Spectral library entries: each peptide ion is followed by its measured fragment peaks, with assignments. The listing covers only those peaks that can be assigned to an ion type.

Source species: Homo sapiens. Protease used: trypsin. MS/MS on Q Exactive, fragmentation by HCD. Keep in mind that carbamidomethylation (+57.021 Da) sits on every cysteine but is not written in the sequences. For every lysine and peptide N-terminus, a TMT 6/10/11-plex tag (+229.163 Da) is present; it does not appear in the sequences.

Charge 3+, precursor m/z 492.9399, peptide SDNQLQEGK
230.170 47 intact tag
240.098 4 internal QE-H2O
242.150 5 internal QL
258.108 2 internal QE
289.207 5 a1
317.202 21 b1
336.697 15 y4-H2O(2+)
376.276 24 y1
432.229 75 b2
433.297 99 y2
518.279 8 a3
528.263 5 b3-H2O
529.244 3 b3-NH3
544.329 14 y3-H2O
546.272 62 b3
562.340 71 y3
646.336 53 a4
657.302 13 b4-NH3
672.388 7 y4-H2O
673.372 27 y4-NH3
674.330 100 b4
690.398 35 y4
759.423 10 a5
787.415 12 b5
803.480 4 y5
Probability: 99%

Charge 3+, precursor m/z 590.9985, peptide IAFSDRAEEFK
120.081 14 F immonium
230.170 100 intact tag
315.260 23 a1
343.255 22 b1
376.276 31 y1
414.291 26 b2
460.263 9 b6(2+)
487.269 5 b7-NH3(2+)
496.275 6 y6-NH3(2+)
504.788 20 y6(2+)
523.345 29 y2
533.365 5 a3
560.304 7 b8(2+)
561.361 21 b3
624.823 8 b9(2+)
648.393 9 b4
652.388 18 y3
714.870 13 y10(2+)
763.421 26 b5
781.431 16 y4
852.468 16 y5
902.493 10 b6-NH3
973.534 6 b7-NH3
Probability: 99%